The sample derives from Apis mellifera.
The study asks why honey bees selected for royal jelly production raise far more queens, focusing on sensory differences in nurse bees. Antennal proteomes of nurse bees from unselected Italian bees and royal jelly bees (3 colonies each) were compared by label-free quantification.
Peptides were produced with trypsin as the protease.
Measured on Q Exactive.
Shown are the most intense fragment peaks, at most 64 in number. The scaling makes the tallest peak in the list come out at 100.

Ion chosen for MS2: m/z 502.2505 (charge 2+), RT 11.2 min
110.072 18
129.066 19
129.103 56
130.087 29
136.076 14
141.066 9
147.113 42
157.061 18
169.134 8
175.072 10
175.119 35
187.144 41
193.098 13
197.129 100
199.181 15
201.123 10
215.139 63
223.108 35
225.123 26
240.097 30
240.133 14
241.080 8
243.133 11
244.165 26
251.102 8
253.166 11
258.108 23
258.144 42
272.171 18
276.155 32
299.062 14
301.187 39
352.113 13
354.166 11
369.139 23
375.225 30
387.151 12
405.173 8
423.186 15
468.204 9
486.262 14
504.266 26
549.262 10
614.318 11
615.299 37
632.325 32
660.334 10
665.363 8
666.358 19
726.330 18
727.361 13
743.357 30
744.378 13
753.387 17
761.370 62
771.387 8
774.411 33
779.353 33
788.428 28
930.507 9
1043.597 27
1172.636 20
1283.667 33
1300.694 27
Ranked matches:
- ELEQEVEK [0.99]
Modified residues: none
Chemical formula: C42H70N10O18
Calculated monoisotopic mass: 1002.4870 Da
Protein's organism: Apis mellifera
Observed mass: 1002.486 Da
Fragment ions: y1-H2O (129.103), y1-NH3 (130.087), y1 (147.113), a2 (215.139), b2-H2O (225.123), b2 (243.133), y2-H2O (258.144), y2 (276.155), b3-H2O (354.166), int. EQE-H2O (369.139), y3 (375.225), int. EQE (387.151), y4-H2O (486.262), y4 (504.266), y5-H2O (614.318), y5-NH3 (615.299), y5 (632.325), y6-H2O (743.357), y6 (761.370)